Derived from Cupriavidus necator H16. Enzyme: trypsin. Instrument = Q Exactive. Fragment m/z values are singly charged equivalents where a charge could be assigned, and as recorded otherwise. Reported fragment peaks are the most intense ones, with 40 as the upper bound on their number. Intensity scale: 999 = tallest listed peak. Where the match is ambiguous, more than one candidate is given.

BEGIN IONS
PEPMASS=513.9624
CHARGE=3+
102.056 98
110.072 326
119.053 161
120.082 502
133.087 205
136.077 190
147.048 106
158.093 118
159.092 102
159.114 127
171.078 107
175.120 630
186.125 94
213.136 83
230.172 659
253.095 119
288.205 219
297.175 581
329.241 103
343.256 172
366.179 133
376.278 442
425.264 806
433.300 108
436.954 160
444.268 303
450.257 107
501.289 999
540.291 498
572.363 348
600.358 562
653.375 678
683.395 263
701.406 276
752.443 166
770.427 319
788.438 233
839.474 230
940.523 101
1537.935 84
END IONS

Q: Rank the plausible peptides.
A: [TMT6plex]-VDGVTSVIDHLR, 99%

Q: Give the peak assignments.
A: 175.120 is y1, 288.205 is y2, 425.264 is y3, 213.136 is y3^2, 540.291 is y4, 653.375 is y5, 752.443 is y6, 839.474 is y7, 940.523 is y8, 329.241 is b1, 444.268 is b2, 501.289 is b3, 600.358 is b4, 701.406 is b5, 788.438 is b6, 158.093 is y1-NH3, 770.427 is b6-H2O, 572.363 is a4, 253.095 is DH internal, 366.179 is IDH internal, 110.072 is Imm-H, 230.172 is tag ion

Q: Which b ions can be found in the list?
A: b1, b2, b3, b4, b5 and b6.

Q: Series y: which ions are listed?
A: y1, y2, y3, y4, y5, y6, y7 and y8.

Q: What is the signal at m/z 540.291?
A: You are looking at y4 at m/z 540.291, which corresponds to the last 4 residues (DHLR), charge 1+.